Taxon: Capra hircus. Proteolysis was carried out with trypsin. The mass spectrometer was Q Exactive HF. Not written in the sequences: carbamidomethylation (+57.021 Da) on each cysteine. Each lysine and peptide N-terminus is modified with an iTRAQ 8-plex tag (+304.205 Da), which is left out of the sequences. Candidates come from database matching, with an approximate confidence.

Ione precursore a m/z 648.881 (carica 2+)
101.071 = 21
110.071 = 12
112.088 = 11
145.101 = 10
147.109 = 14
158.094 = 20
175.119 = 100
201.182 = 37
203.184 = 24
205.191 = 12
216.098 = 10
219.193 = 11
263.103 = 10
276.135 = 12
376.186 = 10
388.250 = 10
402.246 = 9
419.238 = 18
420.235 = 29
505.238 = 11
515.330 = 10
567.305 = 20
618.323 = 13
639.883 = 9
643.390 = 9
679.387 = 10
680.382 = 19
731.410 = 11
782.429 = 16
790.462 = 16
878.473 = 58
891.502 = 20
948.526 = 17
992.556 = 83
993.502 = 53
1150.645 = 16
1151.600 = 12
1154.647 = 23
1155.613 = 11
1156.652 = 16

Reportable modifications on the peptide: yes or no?
No, none to report.

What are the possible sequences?
TTFQLQVR (prob. 0.99)

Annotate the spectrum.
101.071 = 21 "imm. Q"
110.071 = 12 "unassigned"
112.088 = 11 "imm. R-NH3"
145.101 = 10 "unassigned"
147.109 = 14 "unassigned"
158.094 = 20 "y(1)-NH3"
175.119 = 100 "y(1)"
201.182 = 37 "unassigned"
203.184 = 24 "unassigned"
205.191 = 12 "unassigned"
216.098 = 10 "unassigned"
219.193 = 11 "unassigned"
263.103 = 10 "unassigned"
276.135 = 12 "unassigned"
376.186 = 10 "unassigned"
388.250 = 10 "unassigned"
402.246 = 9 "y(3)"
419.238 = 18 "unassigned"
420.235 = 29 "unassigned"
505.238 = 11 "unassigned"
515.330 = 10 "y(4)"
567.305 = 20 "unassigned"
618.323 = 13 "unassigned"
639.883 = 9 "p-H2O(2+)"
643.390 = 9 "y(5)"
679.387 = 10 "unassigned"
680.382 = 19 "unassigned"
731.410 = 11 "unassigned"
782.429 = 16 "b(4)"
790.462 = 16 "y(6)"
878.473 = 58 "unassigned"
891.502 = 20 "y(7)"
948.526 = 17 "unassigned"
992.556 = 83 "unassigned"
993.502 = 53 "unassigned"
1150.645 = 16 "unassigned"
1151.600 = 12 "unassigned"
1154.647 = 23 "unassigned"
1155.613 = 11 "unassigned"
1156.652 = 16 "unassigned"